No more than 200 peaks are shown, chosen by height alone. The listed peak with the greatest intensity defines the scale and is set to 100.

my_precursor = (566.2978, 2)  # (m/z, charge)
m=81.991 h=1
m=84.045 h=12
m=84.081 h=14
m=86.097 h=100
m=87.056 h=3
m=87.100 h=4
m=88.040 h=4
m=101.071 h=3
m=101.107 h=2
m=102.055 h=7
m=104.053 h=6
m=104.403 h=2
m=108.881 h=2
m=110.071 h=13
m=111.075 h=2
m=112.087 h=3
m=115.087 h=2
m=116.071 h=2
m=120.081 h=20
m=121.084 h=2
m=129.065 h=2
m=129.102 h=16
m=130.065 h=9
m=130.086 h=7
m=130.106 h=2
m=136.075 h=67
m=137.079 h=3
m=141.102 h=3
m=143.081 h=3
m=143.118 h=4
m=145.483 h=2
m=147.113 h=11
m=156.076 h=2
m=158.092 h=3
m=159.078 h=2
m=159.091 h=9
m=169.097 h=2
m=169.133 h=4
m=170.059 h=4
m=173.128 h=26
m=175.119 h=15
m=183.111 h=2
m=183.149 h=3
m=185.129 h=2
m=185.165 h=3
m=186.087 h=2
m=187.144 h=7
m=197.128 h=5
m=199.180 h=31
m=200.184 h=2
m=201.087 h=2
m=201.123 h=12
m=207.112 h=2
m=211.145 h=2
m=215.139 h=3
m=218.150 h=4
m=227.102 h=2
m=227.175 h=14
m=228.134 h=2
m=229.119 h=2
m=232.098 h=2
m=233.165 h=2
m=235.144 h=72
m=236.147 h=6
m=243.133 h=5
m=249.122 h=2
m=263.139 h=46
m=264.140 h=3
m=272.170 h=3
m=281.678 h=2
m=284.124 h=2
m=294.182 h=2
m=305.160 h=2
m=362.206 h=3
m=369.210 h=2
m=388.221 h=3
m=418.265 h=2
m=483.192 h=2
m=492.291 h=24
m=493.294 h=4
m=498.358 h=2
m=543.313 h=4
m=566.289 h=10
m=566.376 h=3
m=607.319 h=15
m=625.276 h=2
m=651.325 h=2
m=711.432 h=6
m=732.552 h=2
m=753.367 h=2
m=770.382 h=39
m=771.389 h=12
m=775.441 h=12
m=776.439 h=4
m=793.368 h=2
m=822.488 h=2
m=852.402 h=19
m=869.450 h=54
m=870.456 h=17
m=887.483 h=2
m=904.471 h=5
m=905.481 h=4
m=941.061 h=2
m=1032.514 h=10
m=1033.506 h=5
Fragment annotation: 86.097 (imm. L/I); 87.100 (imm. L/I iso1); 88.040 (imm. D); 112.087 (imm. R-NH3); 120.081 (imm. F); 121.084 (imm. F iso1); 136.075 (imm. Y); 137.079 (imm. Y iso1); 158.092 (y1-NH3); 175.119 (y1); 235.144 (a2); 236.147 (a2 iso1); 263.139 (b2); 264.140 (b2 iso1); 305.160 (y2-NH3); 362.206 (b3); 492.291 (y4); 493.294 (y4 iso1); 607.319 (y5); 770.382 (y6); 771.389 (y6 iso1); 869.450 (y7); 870.456 (y7 iso1); 1032.514 (y8)
Call: VYVYDGLFR
How sure: 99%
Chemical formula: C55H78N12O14; Error: +4.4 ppm; Intensity explained: 57%; Backbone bonds with an ion: 6 of 8; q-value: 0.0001; Precursor neutral mass: 1130.581 Da; Stretches of unproven order: G6-F8

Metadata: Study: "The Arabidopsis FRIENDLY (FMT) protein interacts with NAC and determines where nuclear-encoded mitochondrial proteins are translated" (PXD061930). The material is from Arabidopsis thaliana. Sample conditions: material: seedlings; time: 8 days growth, 6 h biotin labelling; medium: liquid medium; extract: streptavidin-purified biotinylated proteins, on-bead trypsin digest. Cleavage enzyme: trypsin. Spectra from Q Exactive Plus.